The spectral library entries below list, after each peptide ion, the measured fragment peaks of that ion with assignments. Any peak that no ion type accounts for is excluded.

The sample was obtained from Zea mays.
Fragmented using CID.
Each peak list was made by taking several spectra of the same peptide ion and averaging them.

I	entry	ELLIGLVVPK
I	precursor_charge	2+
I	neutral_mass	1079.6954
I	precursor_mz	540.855
- 215.135 | 1980 (a2)
- 243.130 | 1857 (b2)
- 244.161 | 2666 (y2)
- 270.177 | 1382 (int. GLV)
- 338.200 | 751 (b3-H2O)
- 343.227 | 1412 (y3)
- 356.212 | 1274 (b3)
- 369.243 | 1329 (int. GLVV)
- 383.258 | 1350 (int. IGLV)
- 442.297 | 876 (y4)
- 451.282 | 652 (b4-H2O)
- 508.306 | 1343 (b5-H2O)
- 526.315 | 352 (b5)
- 555.378 | 829 (y5)
- 612.398 | 9999 (y6)
- 621.385 | 671 (b6-H2O)
- 639.401 | 411 (b6)
- 725.481 | 7729 (y7)
- 738.469 | 350 (b7)
- 838.563 | 5244 (y8)
- 951.643 | 318 (y9)
//
Est. probability: 0.99

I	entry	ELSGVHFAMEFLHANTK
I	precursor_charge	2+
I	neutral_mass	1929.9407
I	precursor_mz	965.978
- 362.205 | 1082 (y3)
- 387.182 | 889 (b4)
- 458.262 | 1916 (a5)
- 486.250 | 1036 (b5)
- 570.291 | 9999 (y5)
- 595.309 | 825 (a6)
- 623.306 | 3382 (b6)
- 714.841 | 1073 (y12-NH3^2)
- 723.342 | 4107 (y12^2)
- 841.414 | 1924 (b8)
- 844.906 | 2538 (y15^2)
- 883.917 | 880 (b16-H2O^2)
- 884.401 | 1696 (b16-NH3^2)
- 956.968 | 5656 (prec-H2O^2)
- 957.464 | 8157 (prec-NH3^2)
- 959.475 | 1733 (y8)
- 1161.557 | 816 (y10)
- 1361.641 | 1320 (b12)
//
Est. probability: 0.99

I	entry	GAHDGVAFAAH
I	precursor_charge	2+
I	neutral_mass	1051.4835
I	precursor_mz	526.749
- 227.112 | 1679 (y2)
- 238.128 | 1409 (a3)
- 266.116 | 659 (b3)
- 298.145 | 2208 (y3)
- 361.182 | 702 (int. AFAA)
- 381.147 | 3630 (b4)
- 420.161 | 637 (b5-H2O)
- 438.166 | 2528 (b5)
- 445.215 | 992 (y4)
- 462.711 | 9427 (y9^2)
- 509.238 | 3511 (a6)
- 516.250 | 3300 (y5)
- 517.736 | 2222 (prec-H2O^2)
- 519.221 | 1521 (b6-H2O)
- 537.233 | 3091 (b6)
- 608.273 | 7321 (b7)
- 672.337 | 4963 (y7)
- 727.338 | 2040 (a8)
- 755.338 | 6866 (b8)
- 787.362 | 9999 (y8)
- 826.372 | 5402 (b9)
- 869.416 | 655 (a10)
- 879.408 | 1489 (b10-H2O)
- 897.409 | 8599 (b10)
- 924.430 | 2341 (y9)
//
Est. probability: 0.99